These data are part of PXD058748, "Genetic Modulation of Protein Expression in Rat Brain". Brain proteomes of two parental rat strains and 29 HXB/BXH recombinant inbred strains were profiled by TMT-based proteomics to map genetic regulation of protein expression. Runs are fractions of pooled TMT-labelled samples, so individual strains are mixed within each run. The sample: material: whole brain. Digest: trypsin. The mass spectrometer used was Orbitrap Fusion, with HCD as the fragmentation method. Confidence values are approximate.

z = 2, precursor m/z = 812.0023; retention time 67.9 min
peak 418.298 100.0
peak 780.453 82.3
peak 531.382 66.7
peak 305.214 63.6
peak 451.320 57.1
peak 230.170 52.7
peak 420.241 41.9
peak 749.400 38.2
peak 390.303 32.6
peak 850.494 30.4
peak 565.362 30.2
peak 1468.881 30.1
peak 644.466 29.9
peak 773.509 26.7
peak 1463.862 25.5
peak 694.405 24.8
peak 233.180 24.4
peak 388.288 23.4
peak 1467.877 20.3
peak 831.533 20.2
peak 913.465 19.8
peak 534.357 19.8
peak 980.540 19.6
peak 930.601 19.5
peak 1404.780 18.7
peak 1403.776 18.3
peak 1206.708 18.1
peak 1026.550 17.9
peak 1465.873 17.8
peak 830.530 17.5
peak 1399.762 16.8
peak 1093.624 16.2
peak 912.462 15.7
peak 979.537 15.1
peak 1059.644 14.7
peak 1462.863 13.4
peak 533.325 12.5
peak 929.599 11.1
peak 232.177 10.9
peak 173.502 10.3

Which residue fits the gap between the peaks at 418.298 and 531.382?
The match is leucine or isoleucine (L/I): gap 113.084, residue mass 113.084.

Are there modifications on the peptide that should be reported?
Yes. What should be reported: a TMTpro tag on the N-terminus and a TMTpro tag on K9.

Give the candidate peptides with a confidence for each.
(+304.21)-LLLEGVENK(+304.21)
Est. probability: 0.99
Could also be: none

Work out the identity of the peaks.
418.298 b1 | 531.382 b2 | 305.214 intact tag | 451.320 y1 | 390.303 a1 | 850.494 y5 | 565.362 y2 | 644.466 b3 | 773.509 b4 | 694.405 y3 | 830.530 b5 | 979.537 y6 | 929.599 b6

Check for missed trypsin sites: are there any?
No missed cleavages.

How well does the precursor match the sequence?
A theoretical m/z of 812.0023 puts the error at 0.0 ppm.

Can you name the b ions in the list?
b1, b2, b3, b4, b5 and b6.

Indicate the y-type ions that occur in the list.
y1, y2, y3, y5 and y6.